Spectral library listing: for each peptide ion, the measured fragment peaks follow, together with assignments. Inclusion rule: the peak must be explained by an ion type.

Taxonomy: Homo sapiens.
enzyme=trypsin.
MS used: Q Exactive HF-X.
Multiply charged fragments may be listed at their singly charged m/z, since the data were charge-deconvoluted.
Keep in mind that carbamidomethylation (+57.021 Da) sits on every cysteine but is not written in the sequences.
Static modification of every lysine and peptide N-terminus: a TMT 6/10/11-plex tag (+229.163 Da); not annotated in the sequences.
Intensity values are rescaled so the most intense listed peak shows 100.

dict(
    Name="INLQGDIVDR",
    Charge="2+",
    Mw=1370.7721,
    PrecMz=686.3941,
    ions=[(101.0709, 6, "imm Q"), (158.0925, 6, "y1-NH3"), (175.1191, 68, "y1"), (228.1344, 9, "internal-NL"), (230.1704, 93, "tag ion"), (273.1194, 11, "y2-NH3"), (290.1460, 5, "y2"), (315.2595, 21, "a1"), (343.2543, 20, "b1"), (457.2975, 21, "b2"), (502.2987, 37, "y4"), (542.3868, 6, "a3"), (570.3814, 11, "b3"), (698.4402, 10, "b4"), (802.4049, 5, "y7"), (870.4891, 41, "b6"), (915.4908, 5, "y8"), (983.5728, 7, "b7"), (1029.5328, 19, "y9"), (1197.6682, 6, "b9"), (1371.7792, 100, "parent")]
)
Assignment confidence: firm, 99%

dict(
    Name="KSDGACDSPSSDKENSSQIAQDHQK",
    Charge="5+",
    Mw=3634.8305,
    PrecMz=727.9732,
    ions=[(101.0709, 14, "imm Q"), (110.0713, 49, "imm H"), (230.1705, 34, "tag ion"), (376.2760, 43, "y1"), (504.3346, 52, "y2"), (641.3937, 52, "y3"), (724.5733, 31, "parent-NH3^5"), (724.7728, 31, "parent-NH3^5+i"), (724.9711, 48, "parent-NH3^5+2i"), (756.4228, 16, "y4"), (789.4872, 55, "b3"), (955.5163, 15, "y6"), (1192.6042, 100, "b7"), (1279.6351, 56, "b8"), (1665.7816, 26, "b12"), (1971.0657, 18, "y13"), (2152.0791, 16, "b14"), (2266.1191, 11, "b15"), (2422.1709, 19, "b17-H2O"), (2444.2378, 30, "y18"), (2540.2546, 34, "a18"), (2568.2468, 83, "b18"), (2752.3723, 13, "b20"), (2847.3586, 12, "y22")]
)
Assignment confidence: firm, 99%

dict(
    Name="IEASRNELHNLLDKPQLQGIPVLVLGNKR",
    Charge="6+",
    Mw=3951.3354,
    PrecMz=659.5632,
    ions=[(110.0713, 23, "imm H"), (169.1337, 17, "internal-PV-CO"), (197.1286, 13, "internal-PV"), (226.1188, 7, "internal-PQ"), (230.1704, 30, "tag ion"), (310.2131, 9, "internal-IPV"), (473.2927, 4, "internal-DK"), (703.4418, 5, "y4"), (915.5943, 11, "y6"), (1001.5596, 7, "a7"), (1028.6783, 34, "y7"), (1029.5540, 19, "b7"), (1114.6425, 4, "a8"), (1127.7473, 15, "y8"), (1142.6377, 24, "b8"), (1224.8000, 100, "y9"), (1251.7004, 11, "a9"), (1279.6963, 31, "b9"), (1393.7393, 58, "b10"), (1394.9045, 8, "y11"), (1478.8286, 7, "a11"), (1506.8232, 16, "b11"), (1734.9352, 16, "b13"), (2075.1677, 7, "b14-NH3"), (2092.1931, 34, "b14"), (2218.4177, 4, "y16"), (2289.3113, 8, "a16"), (2317.3054, 20, "b16"), (2402.3928, 5, "a17"), (2430.3896, 9, "b17"), (2446.5479, 6, "y18"), (2558.4487, 9, "b18"), (2598.4468, 4, "b19-NH3"), (2615.4707, 18, "b19")]
)
Assignment confidence: firm, 99%

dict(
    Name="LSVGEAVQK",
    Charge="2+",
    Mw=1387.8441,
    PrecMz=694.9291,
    ions=[(230.1704, 77, "tag ion"), (315.2594, 10, "a1"), (343.2543, 14, "b1"), (376.2757, 28, "y1"), (430.2863, 13, "b2"), (504.3346, 11, "y2"), (529.3536, 6, "b3"), (603.4028, 5, "y3"), (674.4404, 6, "y4"), (715.4193, 10, "b5"), (786.4563, 10, "b6"), (860.5045, 10, "y6"), (885.5255, 6, "b7"), (1013.5844, 5, "b8"), (1046.6072, 11, "y8"), (1388.8560, 100, "parent")]
)
Assignment confidence: firm, 99%

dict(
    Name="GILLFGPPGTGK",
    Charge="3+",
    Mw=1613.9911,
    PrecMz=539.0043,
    ions=[(120.0808, 39, "imm F"), (155.0816, 13, "internal-GP"), (230.1704, 22, "tag ion"), (252.1342, 3, "internal-GPP"), (287.1919, 9, "b1"), (372.2809, 14, "a2"), (376.2757, 23, "y1"), (400.2760, 34, "b2"), (433.2974, 22, "y2"), (485.3651, 9, "a3"), (513.3600, 75, "b3"), (516.3354, 2, "y3-H2O"), (534.3452, 12, "y3"), (573.3560, 9, "y4-H2O"), (591.3663, 33, "y4"), (598.4494, 9, "a4"), (626.4443, 80, "b4"), (670.4087, 27, "y5-H2O"), (688.4197, 100, "y5"), (745.5179, 7, "a5"), (767.4612, 5, "y6-H2O"), (773.5131, 21, "b5"), (785.4720, 34, "y6"), (830.5347, 42, "b6"), (842.4950, 2, "y7")]
)
Assignment confidence: firm, 99%